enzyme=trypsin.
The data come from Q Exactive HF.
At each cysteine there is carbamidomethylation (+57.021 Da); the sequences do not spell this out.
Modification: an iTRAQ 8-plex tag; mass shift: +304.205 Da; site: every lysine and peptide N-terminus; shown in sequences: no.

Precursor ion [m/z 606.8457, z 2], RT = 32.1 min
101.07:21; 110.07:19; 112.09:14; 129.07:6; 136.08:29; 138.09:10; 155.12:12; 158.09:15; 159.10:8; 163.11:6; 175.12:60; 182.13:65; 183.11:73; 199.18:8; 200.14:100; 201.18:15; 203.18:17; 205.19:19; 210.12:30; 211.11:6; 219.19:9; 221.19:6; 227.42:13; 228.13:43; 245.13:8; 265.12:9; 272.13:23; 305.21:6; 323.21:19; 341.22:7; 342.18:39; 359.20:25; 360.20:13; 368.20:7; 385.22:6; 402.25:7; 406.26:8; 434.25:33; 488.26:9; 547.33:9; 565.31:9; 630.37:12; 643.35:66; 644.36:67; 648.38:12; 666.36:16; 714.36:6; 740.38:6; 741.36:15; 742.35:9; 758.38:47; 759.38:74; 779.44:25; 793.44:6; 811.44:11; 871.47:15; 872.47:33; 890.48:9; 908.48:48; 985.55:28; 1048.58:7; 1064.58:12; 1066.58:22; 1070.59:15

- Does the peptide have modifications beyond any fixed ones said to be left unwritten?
  No, none.

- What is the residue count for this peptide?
  Peptide length = 7 residues.

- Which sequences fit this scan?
    EITYINR - 98%

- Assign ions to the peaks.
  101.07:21 ?; 110.07:19 ?; 112.09:14 R-NH3 immonium; 129.07:6 ?; 136.08:29 Y immonium; 138.09:10 ?; 155.12:12 ?; 158.09:15 y1-NH3; 159.10:8 ?; 163.11:6 ?; 175.12:60 y1; 182.13:65 ?; 183.11:73 ?; 199.18:8 ?; 200.14:100 ?; 201.18:15 ?; 203.18:17 ?; 205.19:19 ?; 210.12:30 ?; 211.11:6 ?; 219.19:9 ?; 221.19:6 ?; 227.42:13 ?; 228.13:43 ?; 245.13:8 ?; 265.12:9 ?; 272.13:23 y2-NH3; 305.21:6 ?; 323.21:19 ?; 341.22:7 ?; 342.18:39 ?; 359.20:25 ?; 360.20:13 ?; 368.20:7 ?; 385.22:6 y3-NH3; 402.25:7 y3; 406.26:8 a1; 434.25:33 b1; 488.26:9 ?; 547.33:9 b2; 565.31:9 y4; 630.37:12 b3-H2O; 643.35:66 ?; 644.36:67 ?; 648.38:12 b3; 666.36:16 y5; 714.36:6 ?; 740.38:6 ?; 741.36:15 ?; 742.35:9 ?; 758.38:47 ?; 759.38:74 ?; 779.44:25 y6; 793.44:6 b4-H2O; 811.44:11 b4; 871.47:15 ?; 872.47:33 ?; 890.48:9 ?; 908.48:48 ?; 985.55:28 ?; 1048.58:7 ?; 1064.58:12 ?; 1066.58:22 ?; 1070.59:15 ?